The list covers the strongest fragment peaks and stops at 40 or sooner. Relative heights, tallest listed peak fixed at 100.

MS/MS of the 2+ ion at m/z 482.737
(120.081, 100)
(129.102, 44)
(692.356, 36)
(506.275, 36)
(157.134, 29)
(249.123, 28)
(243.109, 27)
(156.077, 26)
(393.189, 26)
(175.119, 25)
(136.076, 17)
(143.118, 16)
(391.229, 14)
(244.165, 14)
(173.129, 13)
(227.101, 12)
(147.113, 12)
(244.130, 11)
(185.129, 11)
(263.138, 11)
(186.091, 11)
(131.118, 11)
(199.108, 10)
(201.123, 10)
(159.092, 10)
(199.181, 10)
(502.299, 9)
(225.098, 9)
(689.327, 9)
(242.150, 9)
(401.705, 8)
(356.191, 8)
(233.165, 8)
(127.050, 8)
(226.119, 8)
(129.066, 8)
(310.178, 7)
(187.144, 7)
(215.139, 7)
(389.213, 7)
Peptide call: GSQWLSMR [0.98]
Mods: none
Molecular formula: C41H65N13O12S
Bond coverage: 4 of 7
Protein: UDP-glucuronosyltransferase 1-2 (Ugt1a2, P70691)
Organism: Mus musculus
Precursor neutral mass: 963.459 Da
Order not fixed by the main ion series: G1-Q3, S6-M7
Peaks accounted for:
ion	m/z
b2-H2O	127.050
imm. W	159.092
y1	175.119
y3	393.189
y6-H2O++	401.705
y4	506.275
y5	692.356

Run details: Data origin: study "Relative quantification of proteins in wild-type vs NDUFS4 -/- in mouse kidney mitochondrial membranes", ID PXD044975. The specimen is from Mus musculus. Sample details: material: kidney mitochondrial membranes; genotype: Ndufs4 knockout (-/-); health: Leigh syndrome model; time: age 4-5 weeks. The protease here was trypsin. MS2 spectra: HCD, acquired on Q Exactive HF.